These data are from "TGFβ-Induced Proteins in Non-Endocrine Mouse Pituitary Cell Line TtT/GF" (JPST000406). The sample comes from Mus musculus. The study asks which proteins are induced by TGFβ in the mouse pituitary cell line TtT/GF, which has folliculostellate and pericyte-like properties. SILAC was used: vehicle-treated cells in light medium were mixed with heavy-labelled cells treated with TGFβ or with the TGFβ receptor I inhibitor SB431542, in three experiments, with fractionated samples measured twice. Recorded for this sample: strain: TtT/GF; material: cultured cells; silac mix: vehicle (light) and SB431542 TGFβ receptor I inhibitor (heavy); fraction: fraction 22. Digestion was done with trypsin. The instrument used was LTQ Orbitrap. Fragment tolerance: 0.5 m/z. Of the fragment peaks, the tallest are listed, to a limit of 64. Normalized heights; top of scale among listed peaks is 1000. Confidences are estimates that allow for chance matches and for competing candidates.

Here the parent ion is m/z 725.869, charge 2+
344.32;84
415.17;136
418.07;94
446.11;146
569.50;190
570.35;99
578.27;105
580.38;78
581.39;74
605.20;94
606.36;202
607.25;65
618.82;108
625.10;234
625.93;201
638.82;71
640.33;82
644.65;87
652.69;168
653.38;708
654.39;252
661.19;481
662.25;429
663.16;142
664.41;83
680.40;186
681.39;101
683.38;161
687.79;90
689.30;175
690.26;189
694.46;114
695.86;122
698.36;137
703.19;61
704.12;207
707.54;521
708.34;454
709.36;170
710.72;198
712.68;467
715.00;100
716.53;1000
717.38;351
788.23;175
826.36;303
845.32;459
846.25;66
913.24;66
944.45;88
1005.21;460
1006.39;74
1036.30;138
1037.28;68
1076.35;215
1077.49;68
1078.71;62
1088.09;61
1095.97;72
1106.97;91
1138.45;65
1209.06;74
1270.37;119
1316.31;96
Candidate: GGFLAC[Carbamidomethyl]GPLYAYR[Label:13C(6)]
Conf.: very strong
Mods: carbamidomethylation on C6 and a heavy SILAC label on R13
Formula: C61[13C]6H97N17O17S
Theoretical neutral mass: 1449.7170 Da
Share of listed intensity explained: 28%
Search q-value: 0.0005
From protein: Integrin alpha-1 (Itga1, Q3V3R4)
Species: Mus musculus
Precursor neutral mass: 1449.723 Da
Identified fragments: {"y3": 415.17, "y4": 578.27, "y6": 788.23, "y7": 845.32, "y8": 1005.21, "y9": 1076.35, "b5": 446.11, "b10": 1036.30, "b12": 1270.37, "a5": 418.07, "precursor-18^2+": 716.53, "y7 13C": 846.25, "y8 13C": 1006.39, "b10 13C": 1037.28, "y9 13C": 1077.49}